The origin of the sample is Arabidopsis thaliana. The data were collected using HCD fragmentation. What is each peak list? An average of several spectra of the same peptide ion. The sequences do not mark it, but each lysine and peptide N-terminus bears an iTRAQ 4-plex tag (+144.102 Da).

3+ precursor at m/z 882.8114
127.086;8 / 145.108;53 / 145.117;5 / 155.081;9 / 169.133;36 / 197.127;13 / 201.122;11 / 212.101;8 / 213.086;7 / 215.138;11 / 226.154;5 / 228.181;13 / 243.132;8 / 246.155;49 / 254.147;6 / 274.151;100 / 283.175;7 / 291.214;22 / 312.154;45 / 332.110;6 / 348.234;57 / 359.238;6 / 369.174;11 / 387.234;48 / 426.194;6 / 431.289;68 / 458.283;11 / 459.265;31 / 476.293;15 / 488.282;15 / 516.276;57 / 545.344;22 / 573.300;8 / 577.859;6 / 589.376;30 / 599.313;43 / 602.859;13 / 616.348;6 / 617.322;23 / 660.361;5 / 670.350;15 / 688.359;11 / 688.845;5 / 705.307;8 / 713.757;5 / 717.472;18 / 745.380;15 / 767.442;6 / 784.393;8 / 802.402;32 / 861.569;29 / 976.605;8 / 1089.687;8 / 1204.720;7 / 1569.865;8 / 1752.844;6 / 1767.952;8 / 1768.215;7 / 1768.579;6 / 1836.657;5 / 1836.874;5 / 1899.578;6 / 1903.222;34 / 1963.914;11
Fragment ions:
GP-CO internal: 127.086
tag ion: 145.108
GP internal: 155.081
PV-CO internal: 169.133
PV internal: 197.127
GGP internal: 212.101
LT internal: 215.138
LE internal: 243.132
a1: 246.155
GPV internal: 254.147
b1: 274.151
y1: 291.214
PVD internal: 312.154
TDD internal: 332.110
y2: 348.234
a2: 359.238
GPVD internal: 369.174
b2: 387.234
y5^2+: 431.289
y3-H2O: 458.283
y3-NH3: 459.265
y3: 476.293
a3: 488.282
b3: 516.276
y7^2+: 545.344
y4: 589.376
b4-H2O: 599.313
y8^2+: 602.859
DLDK internal: 616.348
b4: 617.322
a5: 660.361
b5-H2O: 670.350
b5: 688.359
b6: 745.380
y11^2+: 767.442
b7-H2O: 784.393
b7: 802.402
y5: 861.569
y6: 976.605
y7: 1089.687
Rank 1: ELETAGGPVDLTDDLDKLQGK
How sure: 0.99
Elemental formula: C106[13C]9H192N27[15N]3O40
Species: Arabidopsis thaliana
Order not fixed by the main ion series: P8-D10, L11-D13